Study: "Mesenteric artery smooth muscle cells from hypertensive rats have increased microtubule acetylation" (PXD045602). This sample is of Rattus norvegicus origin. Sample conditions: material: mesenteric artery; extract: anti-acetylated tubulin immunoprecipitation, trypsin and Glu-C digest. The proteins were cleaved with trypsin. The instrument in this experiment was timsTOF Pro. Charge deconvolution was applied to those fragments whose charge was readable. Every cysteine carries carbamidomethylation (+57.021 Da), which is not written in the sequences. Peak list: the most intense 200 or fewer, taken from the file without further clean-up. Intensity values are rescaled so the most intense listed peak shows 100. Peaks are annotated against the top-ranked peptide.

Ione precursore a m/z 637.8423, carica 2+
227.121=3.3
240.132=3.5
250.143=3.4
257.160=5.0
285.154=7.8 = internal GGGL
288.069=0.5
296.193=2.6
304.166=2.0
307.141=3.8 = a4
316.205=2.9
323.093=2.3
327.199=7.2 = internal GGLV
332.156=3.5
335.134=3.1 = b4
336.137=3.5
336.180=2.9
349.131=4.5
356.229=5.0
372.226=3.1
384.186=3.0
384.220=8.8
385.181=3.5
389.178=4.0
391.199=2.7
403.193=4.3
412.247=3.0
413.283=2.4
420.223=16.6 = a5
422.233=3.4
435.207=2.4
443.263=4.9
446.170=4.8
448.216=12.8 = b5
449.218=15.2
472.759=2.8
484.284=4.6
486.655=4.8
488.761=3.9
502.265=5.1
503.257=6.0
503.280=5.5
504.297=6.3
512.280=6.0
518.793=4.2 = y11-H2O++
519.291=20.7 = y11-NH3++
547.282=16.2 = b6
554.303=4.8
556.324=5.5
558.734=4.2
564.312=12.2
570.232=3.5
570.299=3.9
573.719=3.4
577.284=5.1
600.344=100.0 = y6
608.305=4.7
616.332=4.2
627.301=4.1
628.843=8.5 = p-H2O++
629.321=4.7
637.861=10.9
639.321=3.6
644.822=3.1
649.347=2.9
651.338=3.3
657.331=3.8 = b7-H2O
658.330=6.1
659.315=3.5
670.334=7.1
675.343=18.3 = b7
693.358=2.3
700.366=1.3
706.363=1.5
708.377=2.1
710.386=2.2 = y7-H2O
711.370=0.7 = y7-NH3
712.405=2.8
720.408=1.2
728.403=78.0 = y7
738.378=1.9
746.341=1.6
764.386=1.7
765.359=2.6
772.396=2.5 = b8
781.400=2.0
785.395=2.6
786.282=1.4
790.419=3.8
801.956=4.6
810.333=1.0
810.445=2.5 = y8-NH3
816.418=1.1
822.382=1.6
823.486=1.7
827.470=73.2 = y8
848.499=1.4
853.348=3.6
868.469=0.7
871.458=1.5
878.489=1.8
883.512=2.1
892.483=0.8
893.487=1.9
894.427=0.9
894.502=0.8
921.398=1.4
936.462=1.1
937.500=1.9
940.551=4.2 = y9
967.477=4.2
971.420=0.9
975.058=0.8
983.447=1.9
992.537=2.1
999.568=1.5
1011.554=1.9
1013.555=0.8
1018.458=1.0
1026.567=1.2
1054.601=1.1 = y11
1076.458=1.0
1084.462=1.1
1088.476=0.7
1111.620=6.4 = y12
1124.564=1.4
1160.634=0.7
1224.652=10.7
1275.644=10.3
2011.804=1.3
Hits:
* YGGGLVQPGASLR	99%
Modified residues: none
Chemical formula: C56H91N17O17
Matched intensity: 52%
Backbone bonds with an ion: 7 of 12
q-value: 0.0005
Neutral mass: 1273.670 Da